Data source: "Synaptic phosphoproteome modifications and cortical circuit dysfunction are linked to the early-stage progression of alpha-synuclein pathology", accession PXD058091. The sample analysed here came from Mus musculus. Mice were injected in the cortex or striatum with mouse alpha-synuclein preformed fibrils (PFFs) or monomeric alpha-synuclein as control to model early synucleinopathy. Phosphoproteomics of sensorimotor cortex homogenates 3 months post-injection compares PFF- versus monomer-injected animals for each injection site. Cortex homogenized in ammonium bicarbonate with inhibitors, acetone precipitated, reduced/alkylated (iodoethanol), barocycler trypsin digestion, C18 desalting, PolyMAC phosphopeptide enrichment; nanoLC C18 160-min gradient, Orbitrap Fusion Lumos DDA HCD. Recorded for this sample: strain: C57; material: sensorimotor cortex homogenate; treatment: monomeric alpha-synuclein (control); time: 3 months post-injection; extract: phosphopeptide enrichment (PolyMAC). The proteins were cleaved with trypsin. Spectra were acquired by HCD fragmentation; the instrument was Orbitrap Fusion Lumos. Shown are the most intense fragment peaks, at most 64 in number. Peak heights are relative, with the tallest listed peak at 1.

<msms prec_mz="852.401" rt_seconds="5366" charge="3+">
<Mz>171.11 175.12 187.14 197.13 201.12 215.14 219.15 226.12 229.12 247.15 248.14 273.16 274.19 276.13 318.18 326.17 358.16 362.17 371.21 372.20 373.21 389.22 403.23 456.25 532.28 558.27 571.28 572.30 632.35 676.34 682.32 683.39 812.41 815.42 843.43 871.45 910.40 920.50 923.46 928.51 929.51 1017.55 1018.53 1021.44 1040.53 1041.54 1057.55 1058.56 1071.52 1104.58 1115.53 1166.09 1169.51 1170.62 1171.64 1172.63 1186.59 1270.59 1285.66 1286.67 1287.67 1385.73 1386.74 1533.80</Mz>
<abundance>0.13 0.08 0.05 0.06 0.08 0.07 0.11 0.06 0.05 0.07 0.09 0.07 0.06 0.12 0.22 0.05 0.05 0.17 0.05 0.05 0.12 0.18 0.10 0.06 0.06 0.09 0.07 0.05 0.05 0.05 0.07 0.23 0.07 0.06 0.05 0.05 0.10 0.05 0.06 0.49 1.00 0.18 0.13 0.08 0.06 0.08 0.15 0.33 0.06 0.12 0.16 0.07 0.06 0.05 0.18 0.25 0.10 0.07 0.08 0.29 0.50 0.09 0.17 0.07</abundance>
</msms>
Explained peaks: 373.21 y3 +PEK; 910.40 y7; 1169.51 y9 +MQ; 215.14 b2 +IT; 572.30 b5 +ELD; 815.42 b7 +KD; 928.51 b8 +L; 1057.55 b9 +E; 1186.59 b10 +E; 1285.66 b11 +V; 1386.74 b12 +T; 456.25 y4-H3PO4; 571.28 y5-H3PO4; 812.41 y7-H3PO4; 1021.44 y8-NH3; 1071.52 y9-H3PO4; 197.13 b2-H2O; 326.17 b3-H2O; 1040.53 b9-NH3; 871.45 b15-NH3(2+); 187.14 a2; 358.16 int. ELD; 1041.54 b9-NH3 M+1
Putative peptide: ITELDKDLEEVTMQLQDT(ph)PEK (confidence 99%)
Formula: C105H176N25O44PS; Theoretical neutral mass: 2554.1761 Da; Matched intensity: 27%; Bond coverage: 10 of 20; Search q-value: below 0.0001; Protein match: Gamma-aminobutyric acid type B receptor subunit 2 (Gabbr2, Q80T41); Residues: 801-821; Neutral mass: 2554.181 Da; Order not shown by the fragments: I1-T2, E3-D5, K6-D7, M13-Q14, L15-T18, P19-K21